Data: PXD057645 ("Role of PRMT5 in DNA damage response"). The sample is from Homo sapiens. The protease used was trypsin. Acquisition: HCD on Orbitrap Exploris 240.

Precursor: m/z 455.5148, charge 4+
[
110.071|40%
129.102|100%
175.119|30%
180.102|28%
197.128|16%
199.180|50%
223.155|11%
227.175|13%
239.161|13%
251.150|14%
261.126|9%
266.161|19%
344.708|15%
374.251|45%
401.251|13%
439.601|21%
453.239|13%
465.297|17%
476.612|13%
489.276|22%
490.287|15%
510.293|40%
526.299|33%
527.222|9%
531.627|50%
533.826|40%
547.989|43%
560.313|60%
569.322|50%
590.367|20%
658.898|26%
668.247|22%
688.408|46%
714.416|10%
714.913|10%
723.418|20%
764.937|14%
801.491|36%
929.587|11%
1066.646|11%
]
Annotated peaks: imm. H = 110.07; y1 = 175.12; a2 = 199.18; HI-CO internal = 223.16; b2 = 227.18; HI internal = 251.15; LM[+15.9949] internal = 261.13; HK internal = 266.16; y6 2+ = 344.71; y3 = 374.25; y7 2+ = 401.25; y11 3+ = 439.60; y8 2+ = 465.30; y4 = 489.28; y13 3+ = 531.63; y9 2+ = 533.83; y5 = 560.31; y14 3+ = 569.32; y10 2+ = 590.37; y11 2+ = 658.90; y6 = 688.41; y12-H2O 2+ = 714.42; y12-H2O 2+ M+1 = 714.91; y12 2+ = 723.42; y7 = 801.49; y8 = 929.59; y9 = 1066.65
Ranked matches:
  ILM[+15.9949]EHIHKLKADKAR | 99%
Error: +0.2 ppm
Intensity explained: 66%
Cleavages seen: 13 of 14
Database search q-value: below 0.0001
From protein: Large ribosomal subunit protein eL19 (RPL19, P84098)
Location: 137-151
Taxon: Homo sapiens
Measured neutral mass: 1818.030 Da
Order not fixed by the main ion series: K13-A14